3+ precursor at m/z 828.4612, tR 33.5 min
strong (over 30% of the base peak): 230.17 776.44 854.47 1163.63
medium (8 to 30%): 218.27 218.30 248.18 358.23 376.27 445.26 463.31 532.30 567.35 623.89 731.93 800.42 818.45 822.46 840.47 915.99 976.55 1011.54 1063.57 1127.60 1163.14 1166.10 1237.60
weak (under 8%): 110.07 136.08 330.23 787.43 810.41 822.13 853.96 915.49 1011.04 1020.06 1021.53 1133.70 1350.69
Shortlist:
1. [+229.1629]-QSSPASYASELK[+229.1629]PSESK[+229.1629] - 0.99
Mods: a TMT 6/10/11-plex tag on the N-terminus, a TMT 6/10/11-plex tag on K12 and a TMT 6/10/11-plex tag on K17
Calculated monoisotopic mass: 2482.3524 Da
Precursor mass error: +3.8 ppm
Bonds covered: 10 of 16
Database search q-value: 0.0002
From protein: LIM domain and actin-binding protein 1 (Lima1, F1LR10)
Protein positions: 281-297
Species: Rattus norvegicus
Neutral mass: 2482.362 Da
Identified fragments: 136.08 is immonium Y, 230.17 is whole tag, 330.23 is a1, 358.23 is b1, 376.27 is y1, 445.26 is b2, 463.31 is y2, 532.30 is b3, 567.35 is y6(2+), 623.89 is y7(2+), 731.93 is y9(2+), 776.44 is y5, 787.43 is b6, 822.46 is precursor-18(3+), 840.47 is y11-17(2+), 854.47 is b12(2+), 976.55 is y14(2+), 1011.04 is b15(2+), 1011.54 is y15-17(2+), 1020.06 is y15(2+), 1021.53 is b8, 1063.57 is y16(2+), 1133.70 is y6, 1237.60 is b10, 1350.69 is b11

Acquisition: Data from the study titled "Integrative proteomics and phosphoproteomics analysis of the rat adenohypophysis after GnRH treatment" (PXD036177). Derived from Rattus norvegicus. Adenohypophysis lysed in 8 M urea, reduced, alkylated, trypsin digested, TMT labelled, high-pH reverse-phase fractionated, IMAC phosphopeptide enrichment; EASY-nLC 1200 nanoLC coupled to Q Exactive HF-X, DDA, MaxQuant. Conditions of this sample: material: adenohypophysis; multiplexed conditions: negative control and GnRH (gonadorelin) treated. Peptides were produced with trypsin as the protease. The fragmentation method was HCD.